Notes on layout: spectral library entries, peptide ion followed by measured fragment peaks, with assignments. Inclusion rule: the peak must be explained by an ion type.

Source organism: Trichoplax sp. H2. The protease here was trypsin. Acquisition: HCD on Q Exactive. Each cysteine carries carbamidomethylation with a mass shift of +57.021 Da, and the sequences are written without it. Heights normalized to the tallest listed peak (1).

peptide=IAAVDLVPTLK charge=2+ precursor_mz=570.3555
84.08|0.05 "immonium K-NH3"
86.10|1.00 "immonium L/I"
129.10|0.19 "y1-H2O"
143.12|0.09 "int(AV-CO)"
147.11|0.05 "y1"
157.13|0.36 "a2"
171.11|0.03 "int(AV)"
185.13|0.25 "b2"
197.13|0.03 "int(VP)"
199.11|0.04 "int(PT)"
215.14|0.03 "int(TL)"
242.15|0.03 "int(AAV)"
256.16|0.11 "b3"
458.29|0.13 "y4"
785.48|0.05 "y7"
Assignment confidence: 0.98

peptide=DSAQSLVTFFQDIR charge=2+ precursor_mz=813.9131
175.12|0.18 "y1"
185.05|0.19 "b2-H2O"
200.10|0.13 "int(AQ)"
203.07|0.14 "b2"
256.09|0.40 "b3-H2O"
288.20|0.72 "y2"
471.18|0.14 "b5-H2O"
531.29|0.12 "y4"
678.36|0.16 "y5"
825.42|0.45 "y6"
926.47|1.00 "y7"
1025.54|0.77 "y8"
1225.66|0.67 "y10"
Assignment confidence: 0.99